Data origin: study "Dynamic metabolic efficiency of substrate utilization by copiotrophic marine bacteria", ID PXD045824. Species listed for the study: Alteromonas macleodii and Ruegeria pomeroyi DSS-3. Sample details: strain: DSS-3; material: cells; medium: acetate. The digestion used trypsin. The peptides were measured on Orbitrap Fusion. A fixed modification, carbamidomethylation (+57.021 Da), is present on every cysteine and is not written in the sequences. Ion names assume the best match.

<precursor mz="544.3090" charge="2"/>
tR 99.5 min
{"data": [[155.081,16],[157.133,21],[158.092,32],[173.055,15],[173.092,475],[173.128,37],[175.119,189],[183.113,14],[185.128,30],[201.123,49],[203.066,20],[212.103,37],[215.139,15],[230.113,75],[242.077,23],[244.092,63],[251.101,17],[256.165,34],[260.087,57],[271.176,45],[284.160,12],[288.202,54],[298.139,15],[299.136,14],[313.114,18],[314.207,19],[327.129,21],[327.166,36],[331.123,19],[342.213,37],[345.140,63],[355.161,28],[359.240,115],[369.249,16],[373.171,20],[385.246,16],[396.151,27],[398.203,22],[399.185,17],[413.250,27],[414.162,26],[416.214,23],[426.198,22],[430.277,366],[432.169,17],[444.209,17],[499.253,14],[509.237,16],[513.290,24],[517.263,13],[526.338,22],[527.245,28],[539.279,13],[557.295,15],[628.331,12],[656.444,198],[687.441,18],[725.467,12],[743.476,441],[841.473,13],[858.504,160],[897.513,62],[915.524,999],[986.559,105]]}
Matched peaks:
155.081,b2-H2O
157.133,internal-LA-CO
158.092,y1-NH3
173.055,internal-GD
173.092,b2
173.128,internal-SL-CO
175.119,y1
183.113,internal-SL-H2O
185.128,internal-LA
201.123,internal-SL
203.066,internal-DS
212.103,b3-H2O
230.113,b3
242.077,internal-GDS-H2O
244.092,internal-AGD
256.165,internal-LAA
260.087,internal-GDS
271.176,y2-NH3
288.202,y2
314.207,internal-SLL
327.129,b4-H2O
331.123,internal-AGDS
342.213,y3-NH3
345.140,b4
359.240,y3
369.249,internal-LLAA
373.171,internal-GDSL
385.246,internal-SLLA
413.250,y4-NH3
414.162,b5-H2O
430.277,y4
432.169,b5
526.338,y5-NH3
527.245,b6-H2O
656.444,y6
725.467,y7-H2O
743.476,y7
841.473,y8-NH3
858.504,y8
897.513,y9-H2O
915.524,y9
986.559,y10
Best hit: TAGDSLLAALR 0.99
PTMs: none; Formula: C46H82N14O16; Theoretical neutral mass: 1086.6033 Da; Precursor error: +0.1 ppm; Explained intensity: 91%; Bonds covered: 9 of 10; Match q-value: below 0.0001; Taxon: Ruegeria pomeroyi; Precursor neutral mass: 1086.603 Da; Residues the ladder does not order: none